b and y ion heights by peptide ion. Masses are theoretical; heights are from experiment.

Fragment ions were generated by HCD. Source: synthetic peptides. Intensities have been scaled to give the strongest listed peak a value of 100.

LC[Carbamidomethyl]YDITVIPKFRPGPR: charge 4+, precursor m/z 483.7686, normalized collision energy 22
> 274.12 25 = b_2;
> 318.86 4 = y_8^3;
> 356.55 3 = y_9^3;
> 389.58 2 = y_10^3;
> 423.26 4 = y_11^3;
> 429.26 1 = y_7^2;
> 437.19 1 = b_3;
> 460.95 8 = y_12^3;
> 477.79 51 = y_8^2;
> 499.30 10 = y_13^3;
> 534.33 14 = y_9^2;
> 552.21 3 = b_4;
> 553.65 100 = y_14^3;
> 582.35 2 = y_5;
> 583.86 15 = y_10^2;
> 606.99 47 = y_15^3;
> 634.39 21 = y_11^2;
> 665.30 2 = b_5;
> 690.93 6 = y_12^2;
> 748.44 7 = y_13^2;
> 865.41 2 = b_7

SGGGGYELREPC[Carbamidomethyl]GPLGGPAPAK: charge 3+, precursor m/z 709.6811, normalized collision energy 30
> 145.06 30 = b_2;
> 147.11 17 = y_1;
> 202.08 23 = b_3;
> 315.20 46 = y_3;
> 316.13 8 = b_5;
> 404.24 21 = y_9^2;
> 483.29 10 = y_5;
> 540.31 17 = y_6;
> 561.29 19 = y_12^2;
> 597.34 57 = y_7;
> 632.27 6 = b_12^2;
> 703.86 31 = y_14^2;
> 760.41 66 = y_15^2;
> 794.36 8 = b_16^2;
> 807.47 22 = y_9;
> 824.93 100 = y_16^2;
> 864.49 30 = y_10;
> 906.46 47 = y_17^2;
> 934.97 50 = y_18^2;
> 963.48 46 = y_19^2;
> 991.99 47 = y_20^2;
> 1006.46 16 = b_10;
> 1020.50 21 = y_21^2;
> 1121.58 15 = y_12;
> 1320.56 18 = b_13

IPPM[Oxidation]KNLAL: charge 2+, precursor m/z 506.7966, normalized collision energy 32
> 132.10 7 = y_1;
> 203.14 6 = y_2;
> 211.14 17 = b_2;
> 349.19 4 = b_6^2;
> 353.20 1 = y_6^2;
> 401.73 16 = y_7^2;
> 405.73 1 = b_7^2;
> 441.25 3 = b_8^2;
> 450.25 100 = y_8^2;
> 455.23 1 = b_4;
> 558.36 5 = y_5;
> 697.37 6 = b_6;
> 705.40 3 = y_6;
> 802.45 42 = y_7;
> 810.45 1 = b_7;
> 881.49 2 = b_8;
> 899.50 7 = y_8

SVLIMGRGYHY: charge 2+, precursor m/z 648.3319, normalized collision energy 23
> 182.08 97 = y_1;
> 187.11 22 = b_2;
> 300.19 23 = b_3;
> 319.14 18 = y_2;
> 555.28 43 = y_9^2;
> 557.79 100 = b_10^2;
> 752.35 23 = y_6;
> 883.39 37 = y_7;
> 996.47 29 = y_8;
> 1109.56 15 = y_9;
> 1114.58 24 = b_10

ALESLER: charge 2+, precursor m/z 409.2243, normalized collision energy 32
> 175.12 23 = y_1;
> 185.13 19 = b_2;
> 304.16 8 = y_2;
> 314.17 1 = b_3;
> 373.71 1 = y_6^2;
> 417.25 7 = y_3;
> 504.28 48 = y_4;
> 633.32 100 = y_5;
> 746.40 6 = y_6

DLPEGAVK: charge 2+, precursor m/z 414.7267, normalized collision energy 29
> 147.11 10 = y_1;
> 229.12 12 = b_2;
> 246.18 4 = y_2;
> 300.67 89 = y_6^2;
> 317.22 2 = y_3;
> 326.17 1 = b_3;
> 357.21 1 = y_7^2;
> 374.24 19 = y_4;
> 503.28 16 = y_5;
> 600.34 100 = y_6

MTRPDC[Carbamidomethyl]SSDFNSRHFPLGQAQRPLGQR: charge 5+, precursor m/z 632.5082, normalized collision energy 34
> 175.12 20 = y_1;
> 233.10 4 = b_2;
> 301.14 1 = b_5^2;
> 360.20 3 = y_3;
> 381.16 4 = b_6^2;
> 389.20 10 = b_3;
> 424.67 3 = b_7^2;
> 427.75 2 = y_7^2;
> 440.92 23 = y_12^3;
> 463.27 9 = y_8^2;
> 525.70 1 = b_9^2;
> 527.30 5 = y_9^2;
> 555.81 77 = y_10^2;
> 564.57 4 = b_14^3;
> 570.34 19 = y_5;
> 601.28 24 = b_5;
> 612.35 42 = y_11^2;
> 613.59 4 = b_15^3;
> 616.67 8 = y_16^3;
> 654.69 23 = y_17^3;
> 660.88 100 = y_12^2;
> 703.71 37 = y_18^3;
> 734.41 8 = y_13^2;
> 742.05 33 = y_19^3;
> 761.31 9 = b_6;
> 771.06 28 = y_20^3;
> 777.82 20 = b_13^2;
> 800.08 13 = y_21^3;
> 802.94 5 = y_14^2;
> 846.35 25 = b_14^2;
> 853.42 6 = y_22^3;
> 919.89 9 = b_15^2;
> 924.11 3 = y_24^3;
> 1050.40 9 = b_9

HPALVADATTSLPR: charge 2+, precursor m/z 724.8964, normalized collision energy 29
> 175.12 19 = y_1;
> 235.12 100 = b_2;
> 272.17 10 = y_2;
> 306.16 8 = b_3;
> 419.24 11 = b_4;
> 518.31 6 = b_5;
> 573.34 5 = y_5;
> 656.37 44 = y_13^2;
> 674.38 5 = y_6;
> 745.42 29 = y_7;
> 860.45 19 = y_8;
> 931.48 50 = y_9;
> 1030.55 31 = y_10;
> 1143.64 41 = y_11;
> 1214.67 76 = y_12;
> 1311.73 30 = y_13

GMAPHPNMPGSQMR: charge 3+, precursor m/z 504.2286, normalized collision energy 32
> 175.12 16 = y_1;
> 189.07 41 = b_2;
> 260.11 5 = b_3;
> 261.13 1 = y_4^2;
> 306.16 32 = y_2;
> 338.17 42 = y_6^2;
> 353.16 1 = b_7^2;
> 357.16 1 = b_4;
> 403.69 2 = y_7^2;
> 434.22 5 = y_3;
> 467.21 1 = b_9^2;
> 494.22 7 = b_5;
> 509.23 17 = y_9^2;
> 521.25 12 = y_4;
> 577.76 45 = y_10^2;
> 578.27 67 = y_5;
> 591.27 1 = b_6;
> 626.29 13 = y_11^2;
> 661.81 38 = y_12^2;
> 675.32 100 = y_6;
> 705.31 23 = b_7;
> 727.33 1 = y_13^2;
> 806.36 10 = y_7;
> 836.35 12 = b_8;
> 920.41 12 = y_8;
> 990.43 1 = b_10;
> 1017.46 91 = y_9;
> 1154.52 6 = y_10

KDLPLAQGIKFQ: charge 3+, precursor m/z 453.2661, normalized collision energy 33
> 147.08 20 = y_1;
> 227.64 1 = b_4^2;
> 244.13 15 = b_2;
> 268.17 2 = y_4^2;
> 284.18 2 = b_5^2;
> 294.14 32 = y_2;
> 296.68 1 = y_5^2;
> 319.70 6 = b_6^2;
> 357.21 64 = b_3;
> 360.71 2 = y_6^2;
> 383.73 1 = b_7^2;
> 396.22 1 = y_7^2;
> 422.24 65 = y_3;
> 452.77 1 = y_8^2;
> 454.27 78 = b_4;
> 501.29 2 = y_9^2;
> 535.32 14 = y_4;
> 567.35 100 = b_5;
> 592.35 68 = y_5;
> 638.39 39 = b_6;
> 720.40 9 = y_6;
> 766.45 2 = b_7;
> 791.44 8 = y_7;
> 823.47 2 = b_8;
> 936.55 1 = b_9

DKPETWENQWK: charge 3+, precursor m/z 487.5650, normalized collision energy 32
> 147.11 100 = y_1;
> 244.13 30 = b_2;
> 286.14 6 = b_5^2;
> 333.19 52 = y_2;
> 470.22 27 = b_4;
> 571.27 36 = b_5;
> 575.29 74 = y_4;
> 609.28 4 = y_9^2;
> 704.34 81 = y_5;
> 757.35 10 = b_6;
> 890.42 20 = y_6

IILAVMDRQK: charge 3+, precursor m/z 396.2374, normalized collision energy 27
> 147.11 60 = y_1;
> 227.18 53 = b_2;
> 339.17 17 = y_5^2;
> 388.71 44 = y_6^2;
> 424.23 52 = y_7^2;
> 431.27 11 = y_3;
> 480.77 100 = y_8^2;
> 537.31 40 = y_9^2;
> 546.30 24 = y_4;
> 677.34 82 = y_5;
> 776.41 47 = y_6;
> 847.45 50 = y_7

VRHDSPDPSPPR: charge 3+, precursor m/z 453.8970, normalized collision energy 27
> 175.12 2 = y_1;
> 185.12 3 = y_3^2;
> 197.12 1 = b_3^2;
> 254.63 7 = b_4^2;
> 256.18 3 = b_2;
> 272.17 2 = y_2;
> 277.16 45 = y_5^2;
> 298.15 23 = b_5^2;
> 334.67 1 = y_6^2;
> 346.68 5 = b_6^2;
> 369.22 30 = y_3;
> 383.20 12 = y_7^2;
> 393.24 4 = b_3;
> 404.19 76 = b_7^2;
> 426.71 2 = y_8^2;
> 452.72 6 = b_8^2;
> 456.26 15 = y_4;
> 496.23 5 = b_9^2;
> 508.26 14 = b_4;
> 552.76 1 = y_10^2;
> 553.31 100 = y_5;
> 595.29 40 = b_5;
> 668.34 7 = y_6;
> 765.39 4 = y_7;
> 807.37 37 = b_7;
> 852.42 1 = y_8;
> 991.46 1 = b_9